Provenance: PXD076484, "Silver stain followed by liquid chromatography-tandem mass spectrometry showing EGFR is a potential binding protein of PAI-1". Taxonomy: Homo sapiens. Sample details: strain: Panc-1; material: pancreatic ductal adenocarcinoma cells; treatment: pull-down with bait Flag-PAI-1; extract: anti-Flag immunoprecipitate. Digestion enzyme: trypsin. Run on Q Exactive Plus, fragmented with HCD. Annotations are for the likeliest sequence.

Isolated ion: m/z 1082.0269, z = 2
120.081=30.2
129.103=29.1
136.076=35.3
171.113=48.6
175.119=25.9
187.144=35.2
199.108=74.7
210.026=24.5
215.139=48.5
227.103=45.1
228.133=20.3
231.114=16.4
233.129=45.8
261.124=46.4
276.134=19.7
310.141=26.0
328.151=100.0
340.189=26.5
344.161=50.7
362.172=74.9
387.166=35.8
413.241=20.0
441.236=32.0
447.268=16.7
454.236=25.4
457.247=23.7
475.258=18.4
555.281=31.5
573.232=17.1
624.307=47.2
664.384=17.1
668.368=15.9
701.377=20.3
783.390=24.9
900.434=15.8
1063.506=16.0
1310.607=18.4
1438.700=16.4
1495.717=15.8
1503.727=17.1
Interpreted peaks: 120.08 Imm-F, 136.08 Imm-Y, 171.11 a2, 187.14 int(TI-CO), 199.11 b2, 215.14 int(TI), 227.10 int(PE), 228.13 int(LN), 233.13 int(PY-CO), 261.12 int(PY), 276.13 int(QF), 310.14 b3-H2O, 328.15 b3, 340.19 int(PEL), 344.16 int(TPY-H2O), 362.17 int(TPY), 413.24 a4, 441.24 b4, 475.26 int(PYTI), 555.28 b5, 624.31 y5, 668.37 b6, 783.39 b7, 900.43 b15++, 1310.61 b11, 1438.70 b12
Possible identities:
  TPELNLDQFHDKTPYTIM - secure, 99%
PTMs: none; Calculated mass: 2162.0354 Da; Error: +1.8 ppm; Explained intensity: 76%; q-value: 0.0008; From protein: Calnexin (CANX, P27824); Location: 171-188; Species: Homo sapiens; Observed mass: 2162.039 Da; Termini: one end was not made by the enzyme; Order taken from the database: T1-P2, Q8-D11, P14-Y15, T16-M18